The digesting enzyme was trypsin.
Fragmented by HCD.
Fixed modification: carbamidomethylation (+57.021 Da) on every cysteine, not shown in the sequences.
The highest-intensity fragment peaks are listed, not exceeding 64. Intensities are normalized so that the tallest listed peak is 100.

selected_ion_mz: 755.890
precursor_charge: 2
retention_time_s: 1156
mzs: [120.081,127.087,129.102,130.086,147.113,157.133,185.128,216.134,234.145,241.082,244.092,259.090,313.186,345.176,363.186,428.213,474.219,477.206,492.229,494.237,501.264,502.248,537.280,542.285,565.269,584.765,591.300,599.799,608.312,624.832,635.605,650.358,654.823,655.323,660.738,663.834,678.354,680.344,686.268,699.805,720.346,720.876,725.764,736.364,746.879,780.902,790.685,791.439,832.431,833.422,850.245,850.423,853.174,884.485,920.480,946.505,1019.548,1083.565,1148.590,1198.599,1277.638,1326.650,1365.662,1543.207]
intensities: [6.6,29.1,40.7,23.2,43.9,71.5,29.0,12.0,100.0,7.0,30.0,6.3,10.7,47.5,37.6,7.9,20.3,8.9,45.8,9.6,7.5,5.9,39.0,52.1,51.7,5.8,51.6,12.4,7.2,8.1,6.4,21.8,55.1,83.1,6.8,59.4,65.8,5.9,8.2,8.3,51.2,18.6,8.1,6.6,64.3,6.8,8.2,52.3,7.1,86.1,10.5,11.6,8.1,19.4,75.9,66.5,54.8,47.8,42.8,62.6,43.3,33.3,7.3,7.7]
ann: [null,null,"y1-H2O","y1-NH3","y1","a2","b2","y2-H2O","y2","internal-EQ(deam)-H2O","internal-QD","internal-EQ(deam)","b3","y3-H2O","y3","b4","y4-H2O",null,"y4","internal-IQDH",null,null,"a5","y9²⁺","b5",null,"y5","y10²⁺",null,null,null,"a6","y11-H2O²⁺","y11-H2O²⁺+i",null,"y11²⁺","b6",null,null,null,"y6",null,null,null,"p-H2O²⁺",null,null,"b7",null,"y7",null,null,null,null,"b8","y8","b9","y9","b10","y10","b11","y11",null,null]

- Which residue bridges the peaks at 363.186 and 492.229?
  Taking the difference yields 129.043, in agreement with glutamate (E), residue mass 129.043.

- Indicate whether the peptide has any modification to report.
  Yes. Present: deamidation on Q11.

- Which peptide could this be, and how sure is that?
  * AIQDHLLEVEQ(deam)SK, probability 99%

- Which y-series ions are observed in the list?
  y1, y2, y3, y4, y5, y6, y7, y8, y9, y10 and y11.